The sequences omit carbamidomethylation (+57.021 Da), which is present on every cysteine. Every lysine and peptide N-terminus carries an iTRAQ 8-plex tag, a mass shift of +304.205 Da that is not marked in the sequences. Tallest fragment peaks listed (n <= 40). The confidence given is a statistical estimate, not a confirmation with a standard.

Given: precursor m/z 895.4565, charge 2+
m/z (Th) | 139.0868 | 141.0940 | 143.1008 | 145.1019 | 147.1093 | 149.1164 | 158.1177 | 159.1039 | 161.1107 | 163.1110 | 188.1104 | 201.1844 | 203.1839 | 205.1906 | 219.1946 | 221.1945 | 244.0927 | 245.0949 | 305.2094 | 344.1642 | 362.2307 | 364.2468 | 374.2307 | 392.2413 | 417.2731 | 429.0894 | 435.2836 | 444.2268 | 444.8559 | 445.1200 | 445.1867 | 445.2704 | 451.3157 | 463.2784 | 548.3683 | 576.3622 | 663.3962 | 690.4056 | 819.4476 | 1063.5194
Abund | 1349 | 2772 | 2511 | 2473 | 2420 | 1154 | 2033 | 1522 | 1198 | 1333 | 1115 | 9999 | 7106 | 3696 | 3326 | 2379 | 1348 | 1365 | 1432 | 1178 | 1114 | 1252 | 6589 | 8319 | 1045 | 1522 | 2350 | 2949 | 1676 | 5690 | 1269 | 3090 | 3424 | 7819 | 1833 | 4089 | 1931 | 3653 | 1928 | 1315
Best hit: SALNEEDM(ox)EK - 99%
Molecular formula: C60[13C]14H124N18[15N]2O28S
Calculated mass: 1788.9025 Da
Precursor mass error: -2.3 ppm
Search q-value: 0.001
From protein: HEAT repeat containing 5B (Heatr5b, A0ABK0LGW6)
Residues: 1689-1698
Neutral mass: 1788.898 Da
Fragment ions:
tag ion	305.2094
a1	364.2468
b1	392.2413
a2	435.2836
b2-18	445.2704
y1	451.3157
b2	463.2784
a3	548.3683
b3	576.3622
y3-64	663.3962
b4	690.4056
b5	819.4476
b7	1063.5194

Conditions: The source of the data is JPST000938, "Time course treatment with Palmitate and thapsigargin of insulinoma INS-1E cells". In terms of species, the sample is from Rattus rattus. Experimental condition: material: INS-1E insulinoma cells; strain: INS-1E. Digestion: trypsin. Recorded with HCD fragmentation (instrument: LTQ Orbitrap Velos).